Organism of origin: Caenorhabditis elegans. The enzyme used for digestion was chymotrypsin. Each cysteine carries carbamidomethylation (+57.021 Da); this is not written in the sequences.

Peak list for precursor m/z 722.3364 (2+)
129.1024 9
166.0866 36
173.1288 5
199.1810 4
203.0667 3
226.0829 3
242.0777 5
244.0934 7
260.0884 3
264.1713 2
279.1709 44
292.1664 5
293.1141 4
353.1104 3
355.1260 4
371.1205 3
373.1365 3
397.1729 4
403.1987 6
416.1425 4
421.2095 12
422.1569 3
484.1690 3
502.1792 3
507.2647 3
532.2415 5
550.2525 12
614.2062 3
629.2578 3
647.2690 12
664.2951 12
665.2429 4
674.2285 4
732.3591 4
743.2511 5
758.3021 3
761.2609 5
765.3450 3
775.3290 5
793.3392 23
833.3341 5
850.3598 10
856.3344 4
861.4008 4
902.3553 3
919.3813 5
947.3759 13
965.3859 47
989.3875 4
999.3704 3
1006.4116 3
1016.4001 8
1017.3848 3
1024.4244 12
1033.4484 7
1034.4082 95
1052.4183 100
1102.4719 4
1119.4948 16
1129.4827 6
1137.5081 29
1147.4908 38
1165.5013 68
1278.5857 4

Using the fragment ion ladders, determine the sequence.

Precursor m/z 722.3364 at 2+ works out to 1442.658 Da neutral mass.

From the N-terminus, the b series, with one proton (1.007) as its origin:
b2 292.1664: +291.1591 = possibly K + Y
b3 421.2095: +129.0431 = E
b4 550.2525: +129.0430 = E
b5 664.2951: +114.0426 = N
b6 793.3392: +129.0441 = E
b7 850.3598: +57.0206 = G
b8 965.3859: +115.0261 = D
b9 1052.4183: +87.0324 = S
b10 1165.5013: +113.0830 = L/I
b11 1278.5857: +113.0844 = L/I
Interval from the last b ion to the full peptide (MH+ less H2O): 147.07 = F

These singly charged ions give only part of the sequence: <gap 291.1591>EENEGDSLLF. Read L as L or I.

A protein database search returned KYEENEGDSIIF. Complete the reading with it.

291.1591: KY, 291.158 by calculation
Its calculated mass is 1442.657 Da, and the precursor gives 1442.658.

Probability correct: 0.99
Peak identities:
ion	m/z
b9	1052.4183
b9-H2O	1034.4082
b10	1165.5013
b8	965.3859
y2	279.1709
b10-H2O	1147.4908
y1	166.0866
a10	1137.5081
b6	793.3392
b8-H2O	947.3759
b5	664.2951
b3	421.2095
b4	550.2525
b5-NH3	647.2690
a9	1024.4244
b7	850.3598
internal EN	244.0934
b3-H2O	403.1987
internal GDS-H2O	242.0777
b6-H2O	775.3290
b4-H2O	532.2415
b2	292.1664
b7-NH3	833.3341
internal YE	293.1141
internal EEN-H2O	355.1260
b6++	397.1729
b11	1278.5857
internal NEGD	416.1425
internal YEE	422.1569
internal GDS	260.0884
internal EEN	373.1365
a6	765.3450
internal DS	203.0667
internal EENE	502.1792
internal EN-H2O	226.0829
a2	264.1713